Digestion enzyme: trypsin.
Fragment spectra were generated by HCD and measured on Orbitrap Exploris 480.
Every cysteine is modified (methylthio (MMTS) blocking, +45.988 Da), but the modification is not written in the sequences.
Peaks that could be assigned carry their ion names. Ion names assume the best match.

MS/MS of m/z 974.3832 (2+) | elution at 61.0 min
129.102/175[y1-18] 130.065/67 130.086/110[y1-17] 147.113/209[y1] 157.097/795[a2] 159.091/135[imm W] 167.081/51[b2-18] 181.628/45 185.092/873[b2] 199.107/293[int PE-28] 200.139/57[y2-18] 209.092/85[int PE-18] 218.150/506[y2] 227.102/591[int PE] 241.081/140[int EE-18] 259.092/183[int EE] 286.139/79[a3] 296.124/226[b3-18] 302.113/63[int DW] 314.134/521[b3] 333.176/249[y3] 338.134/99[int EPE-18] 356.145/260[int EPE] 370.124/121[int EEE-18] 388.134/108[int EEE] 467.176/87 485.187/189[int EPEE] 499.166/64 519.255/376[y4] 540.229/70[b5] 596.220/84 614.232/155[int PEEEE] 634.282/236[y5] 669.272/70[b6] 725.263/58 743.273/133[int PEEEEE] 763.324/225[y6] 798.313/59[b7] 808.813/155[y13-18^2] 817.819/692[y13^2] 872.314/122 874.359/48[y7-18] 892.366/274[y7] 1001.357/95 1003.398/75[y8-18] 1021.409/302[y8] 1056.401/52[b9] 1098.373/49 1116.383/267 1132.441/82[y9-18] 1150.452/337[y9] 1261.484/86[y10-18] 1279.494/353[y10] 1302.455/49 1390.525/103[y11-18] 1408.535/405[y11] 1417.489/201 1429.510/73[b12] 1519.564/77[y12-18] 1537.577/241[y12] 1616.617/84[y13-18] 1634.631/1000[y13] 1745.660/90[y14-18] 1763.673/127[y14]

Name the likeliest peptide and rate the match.
SPEPEEEEEEEDWDAK (99%)

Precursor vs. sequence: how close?
From the calculated m/z, 974.3843, an error of -1.2 ppm follows.